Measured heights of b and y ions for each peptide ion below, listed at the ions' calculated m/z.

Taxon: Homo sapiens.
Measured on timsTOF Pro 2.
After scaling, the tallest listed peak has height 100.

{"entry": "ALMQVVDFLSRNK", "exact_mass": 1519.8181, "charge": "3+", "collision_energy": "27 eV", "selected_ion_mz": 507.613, "peakList": [[1077.605,13,"y(9)"],[978.537,23,"y(8)"],[904.460,14,"b(8)"],[879.468,23,"y(7)"],[764.441,27,"y(6)"],[757.391,28,"b(7)"],[725.398,26,"y(12) 2+"],[668.856,45,"y(11) 2+"],[642.364,29,"b(6)"],[617.373,26,"y(5)"],[603.336,100,"y(10) 2+"],[543.296,15,"b(5)"],[539.306,31,"y(9) 2+"],[504.289,38,"y(4)"],[489.772,38,"y(8) 2+"],[444.228,20,"b(4)"],[382.724,8,"y(6) 2+"]]}

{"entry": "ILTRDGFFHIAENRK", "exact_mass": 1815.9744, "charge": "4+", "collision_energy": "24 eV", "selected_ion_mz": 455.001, "peakList": [[867.480,42,"y(7)"],[803.441,63,"b(7)"],[730.421,62,"y(6)"],[617.337,82,"y(5)"],[546.299,40,"y(4)"],[544.288,100,"b(9) 2+"],[303.214,84,"y(2)"]]}

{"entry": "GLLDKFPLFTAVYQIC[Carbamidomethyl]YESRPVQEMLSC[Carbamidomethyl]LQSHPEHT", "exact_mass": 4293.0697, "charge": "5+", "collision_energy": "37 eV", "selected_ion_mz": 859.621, "peakList": [[1439.641,6,"y(12)"],[1302.746,50,"b(12)"],[1214.555,64,"y(20) 2+"],[1203.677,30,"b(11)"],[1132.640,50,"b(10)"],[1123.564,41,"b(19) 2+"],[1031.592,45,"b(9)"],[1024.986,39,"y(17) 2+"],[1015.526,51,"b(17) 2+"],[948.453,27,"y(8)"],[946.935,45,"y(16) 2+"],[884.524,48,"b(8)"],[853.979,40,"b(15) 2+"],[835.369,100,"y(7)"],[771.440,55,"b(7)"],[674.387,57,"b(6)"],[651.876,57,"b(12) 2+"],[602.342,52,"b(11) 2+"],[566.824,85,"b(10) 2+"],[516.300,78,"b(9) 2+"],[483.220,40,"y(4)"],[399.224,41,"b(4)"],[354.159,73,"y(6) 2+"]]}

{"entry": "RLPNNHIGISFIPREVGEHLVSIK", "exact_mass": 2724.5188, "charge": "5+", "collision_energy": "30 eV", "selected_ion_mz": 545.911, "peakList": [[1015.550,32,"b(18) 2+"],[941.033,25,"y(17) 2+"],[922.518,50,"b(16) 2+"],[855.981,59,"y(15) 2+"],[845.474,48,"b(7)"],[825.483,39,"y(7)"],[738.930,28,"y(13) 2+"],[732.390,24,"b(6)"],[696.440,30,"y(6)"],[682.388,61,"y(12) 2+"],[681.886,55,"b(12) 2+"],[595.331,54,"b(5)"],[559.381,27,"y(5)"],[551.809,61,"b(10) 2+"],[481.288,49,"b(4)"],[451.751,98,"b(8) 2+"],[446.297,100,"y(4)"],[423.241,9,"b(7) 2+"],[366.699,58,"b(6) 2+"],[348.724,48,"y(6) 2+"],[347.229,32,"y(3)"]]}

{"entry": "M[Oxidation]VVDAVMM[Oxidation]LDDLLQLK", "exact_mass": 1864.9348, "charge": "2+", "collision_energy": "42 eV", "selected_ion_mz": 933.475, "peakList": [[1520.770,43,"y(13)"],[1478.694,28,"b(13)"],[1405.743,13,"y(12)"],[1365.610,66,"b(12)"],[1334.706,76,"y(11)"],[1235.637,48,"y(10)"],[1104.597,36,"y(9)"],[1022.472,6,"b(9)"],[957.562,60,"y(8)"],[909.388,43,"b(8)"],[844.477,42,"y(7)"],[762.352,69,"b(7)"],[631.312,59,"b(6)"],[614.424,54,"y(5)"],[532.244,66,"b(5)"],[501.340,44,"y(4)"],[461.206,59,"b(4)"],[388.255,100,"y(3)"],[346.180,46,"b(3)"],[260.197,61,"y(2)"]]}

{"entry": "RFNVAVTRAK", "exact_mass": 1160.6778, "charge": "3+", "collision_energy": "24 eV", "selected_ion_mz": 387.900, "peakList": [[788.441,26,"b(7)"],[744.473,38,"y(7)"],[687.394,29,"b(6)"],[645.404,46,"y(6)"],[588.325,37,"b(5)"],[574.367,77,"y(5)"],[517.288,26,"b(4)"],[475.299,49,"y(4)"],[472.775,48,"b(8) 2+"],[418.220,100,"b(3)"],[374.251,47,"y(3)"],[323.206,56,"y(6) 2+"],[304.177,33,"b(2)"],[287.687,46,"y(5) 2+"],[259.148,54,"b(4) 2+"]]}

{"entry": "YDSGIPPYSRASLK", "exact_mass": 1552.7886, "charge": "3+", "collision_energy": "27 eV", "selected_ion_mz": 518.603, "peakList": [[1018.568,13,"y(9)"],[921.515,19,"y(8)"],[824.462,22,"y(7)"],[695.870,29,"y(13) 2+"],[661.399,12,"y(6)"],[638.356,15,"y(12) 2+"],[594.840,19,"y(11) 2+"],[509.788,100,"y(9) 2+"],[461.261,24,"y(8) 2+"],[423.151,24,"b(4)"],[260.197,21,"y(2)"]]}

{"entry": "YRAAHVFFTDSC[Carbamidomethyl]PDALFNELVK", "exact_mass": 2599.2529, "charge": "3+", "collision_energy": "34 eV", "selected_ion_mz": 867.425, "peakList": [[1455.647,25,"b(12)"],[1392.683,15,"y(12)"],[1305.651,20,"y(11)"],[1227.581,41,"b(21) 2+"],[1145.620,12,"y(10)"],[1121.505,100,"b(19) 2+"],[1070.014,42,"y(18) 2+"],[1048.567,43,"y(9)"],[999.962,99,"b(17) 2+"],[992.510,52,"b(8)"],[951.951,51,"y(16) 2+"],[926.428,59,"b(16) 2+"],[869.886,57,"b(15) 2+"],[862.503,48,"y(7)"],[845.442,34,"b(7)"],[804.882,62,"y(14) 2+"],[749.419,36,"y(6)"],[728.327,79,"b(12) 2+"],[698.373,50,"b(6)"],[648.312,79,"b(11) 2+"],[604.796,80,"b(10) 2+"],[602.351,40,"y(5)"],[599.305,62,"b(5)"],[573.314,65,"y(10) 2+"],[349.690,88,"b(6) 2+"]]}

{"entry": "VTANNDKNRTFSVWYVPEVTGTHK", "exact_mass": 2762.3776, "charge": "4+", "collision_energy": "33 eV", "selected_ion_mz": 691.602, "peakList": [[1633.808,6,"b(14)"],[1447.729,6,"b(13)"],[1332.662,3,"y(23) 2+"],[1132.577,4,"y(19) 2+"],[1130.584,6,"y(10)"],[1114.560,4,"b(10)"],[1061.521,6,"b(18) 2+"],[967.521,10,"y(9)"],[948.474,36,"b(16) 2+"],[898.939,53,"b(15) 2+"],[868.452,100,"y(8)"],[817.408,27,"b(14) 2+"],[771.400,12,"y(7)"],[751.886,11,"y(13) 2+"],[743.368,2,"b(7)"],[724.368,37,"b(13) 2+"],[674.834,10,"b(12) 2+"],[642.357,4,"y(6)"],[631.318,4,"b(11) 2+"],[615.273,6,"b(6)"],[543.289,17,"y(5)"],[507.260,5,"b(9) 2+"],[500.246,5,"b(5)"],[484.264,11,"y(9) 2+"],[442.241,6,"y(4)"],[434.730,76,"y(8) 2+"],[386.203,9,"b(4)"],[385.219,12,"y(3)"],[284.172,8,"y(2)"],[272.160,8,"b(3)"]]}